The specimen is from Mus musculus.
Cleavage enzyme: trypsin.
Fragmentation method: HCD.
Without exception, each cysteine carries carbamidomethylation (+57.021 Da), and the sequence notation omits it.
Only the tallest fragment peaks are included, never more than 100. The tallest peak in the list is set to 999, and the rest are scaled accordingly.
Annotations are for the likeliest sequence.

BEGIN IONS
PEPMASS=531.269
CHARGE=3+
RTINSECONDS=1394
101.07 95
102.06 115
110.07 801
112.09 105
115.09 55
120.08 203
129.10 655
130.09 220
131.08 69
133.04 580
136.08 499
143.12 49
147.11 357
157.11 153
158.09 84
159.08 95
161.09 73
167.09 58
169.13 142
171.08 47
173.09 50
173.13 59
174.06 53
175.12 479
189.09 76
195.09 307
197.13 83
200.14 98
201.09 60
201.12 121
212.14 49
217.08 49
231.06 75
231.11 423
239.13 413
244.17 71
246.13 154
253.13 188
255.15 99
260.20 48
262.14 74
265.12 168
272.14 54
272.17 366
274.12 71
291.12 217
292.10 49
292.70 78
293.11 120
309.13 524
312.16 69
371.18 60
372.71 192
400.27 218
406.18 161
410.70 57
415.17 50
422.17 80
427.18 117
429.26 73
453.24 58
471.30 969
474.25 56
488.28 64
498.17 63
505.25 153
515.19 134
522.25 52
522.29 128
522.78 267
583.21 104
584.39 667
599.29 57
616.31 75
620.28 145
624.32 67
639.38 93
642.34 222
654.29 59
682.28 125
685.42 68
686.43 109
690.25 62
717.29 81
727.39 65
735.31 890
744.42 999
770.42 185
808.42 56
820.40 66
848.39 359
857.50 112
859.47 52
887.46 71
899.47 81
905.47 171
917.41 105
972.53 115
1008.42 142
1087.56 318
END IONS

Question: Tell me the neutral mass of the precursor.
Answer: Using (m/z − 1.00728) × 3, the mass is 1590.785 Da.

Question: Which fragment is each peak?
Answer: 175.12: y1, 272.17: y2, 400.27: y3, 471.30: y4, 584.39: y5, 292.70: y5++, 744.42: y6, 372.71: y6++, 857.50: y7, 429.26: y7++, 972.53: y8, 1087.56: y9, 642.34: y11++, 195.09: b2, 309.13: b3, 406.18: b4, 505.25: b5, 253.13: b5++, 620.28: b6, 735.31: b7, 848.39: b8, 1008.42: b9, 157.11: y1-H2O, 158.09: y1-NH3, 255.15: y2-NH3, 727.39: y6-NH3, 291.12: b3-H2O, 292.10: b3-NH3, 717.29: b7-H2O, 167.09: a2, 820.40: a8, 169.13: int. PV-CO, 197.13: int. PV, 200.14: int. AK, 231.06: int. DD, 246.13: int. IC-CO, 274.12: int. IC, 312.16: int. PVD, 427.18: int. PVDD, 110.07: Imm-H, 112.09: Imm-R-NH3, 133.04: Imm-C(cam)

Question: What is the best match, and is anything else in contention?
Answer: HGNPVDDICIAKPR
Confidence: confident

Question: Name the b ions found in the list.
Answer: b2, b3, b4, b5, b6, b7, b8 and b9.